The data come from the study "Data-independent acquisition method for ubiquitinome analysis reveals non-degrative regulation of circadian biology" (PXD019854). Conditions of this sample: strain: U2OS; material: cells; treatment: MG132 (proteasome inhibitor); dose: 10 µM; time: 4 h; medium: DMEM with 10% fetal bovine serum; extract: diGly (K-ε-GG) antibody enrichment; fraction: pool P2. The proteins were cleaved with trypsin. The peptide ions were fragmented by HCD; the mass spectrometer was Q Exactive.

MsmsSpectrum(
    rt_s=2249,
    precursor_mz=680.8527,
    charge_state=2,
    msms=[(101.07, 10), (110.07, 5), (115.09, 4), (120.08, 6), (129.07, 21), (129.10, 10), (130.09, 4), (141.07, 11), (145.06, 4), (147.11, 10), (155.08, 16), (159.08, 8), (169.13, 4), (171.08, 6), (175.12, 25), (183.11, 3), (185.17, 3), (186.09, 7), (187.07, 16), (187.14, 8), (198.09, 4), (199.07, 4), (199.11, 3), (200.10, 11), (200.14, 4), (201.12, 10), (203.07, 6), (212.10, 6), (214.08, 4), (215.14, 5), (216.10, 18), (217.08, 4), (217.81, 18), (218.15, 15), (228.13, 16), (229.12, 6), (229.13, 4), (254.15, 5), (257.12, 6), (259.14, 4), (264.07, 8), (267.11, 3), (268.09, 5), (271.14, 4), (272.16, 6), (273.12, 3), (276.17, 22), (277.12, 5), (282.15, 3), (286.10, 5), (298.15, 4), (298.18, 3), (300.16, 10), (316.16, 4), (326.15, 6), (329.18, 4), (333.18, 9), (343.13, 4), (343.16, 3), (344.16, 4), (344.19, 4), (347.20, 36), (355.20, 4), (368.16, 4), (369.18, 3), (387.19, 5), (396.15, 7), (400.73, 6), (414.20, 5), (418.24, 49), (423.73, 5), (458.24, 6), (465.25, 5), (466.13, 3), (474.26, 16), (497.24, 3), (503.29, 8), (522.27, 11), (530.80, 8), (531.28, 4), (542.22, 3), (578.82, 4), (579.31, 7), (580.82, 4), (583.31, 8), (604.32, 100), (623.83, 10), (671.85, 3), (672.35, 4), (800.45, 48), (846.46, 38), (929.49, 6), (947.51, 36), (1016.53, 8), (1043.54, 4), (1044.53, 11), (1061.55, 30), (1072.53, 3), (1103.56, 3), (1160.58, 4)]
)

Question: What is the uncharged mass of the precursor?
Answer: With 1.00728 as the proton mass, (m/z − 1.00728) × 2 = 1359.691 Da.

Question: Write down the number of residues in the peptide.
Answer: 11 residues.

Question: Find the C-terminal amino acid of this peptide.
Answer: The residue is arginine (R).

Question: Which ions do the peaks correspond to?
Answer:
* 175.12 = y1+
* 276.17 = y2+
* 347.20 = y3+
* 418.24 = y4+
* 604.32 = y5+
* 846.46 = y6+
* 423.73 = y6++
* 947.51 = y7+
* 474.26 = y7++
* 1061.55 = y8+
* 531.28 = y8++
* 187.07 = b2+
* 300.16 = b3+
* 414.20 = b4+
* 259.14 = y2-NH3+
* 929.49 = y7-H2O+
* 465.25 = y7-H2O++
* 1043.54 = y8-H2O+
* 1044.53 = y8-NH3+
* 522.27 = y8-H2O++
* 578.82 = y9-H2O++
* 579.31 = y9-NH3++
* 282.15 = b3-H2O+
* 497.24 = b5-H2O+
* 159.08 = a2+
* 272.16 = a3+
* 671.85 = precursor-H2O++
* 198.09 = int(NT-H2O)
* 200.14 = int(IN-CO)
* 201.12 = int(DI-CO)
* 216.10 = int(NT)
* 228.13 = int(IN)
* 229.12 = int(DI)
* 329.18 = int(INT)
* 343.16 = int(DIN)
* 344.19 = int(TK[GG])
* 458.24 = int(NTK[GG])
* 672.35 = precursor-H2O++ isotope

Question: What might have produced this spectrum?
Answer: ADINTK[GG]WAATR
Confidence: confident, 99%
Close rivals: -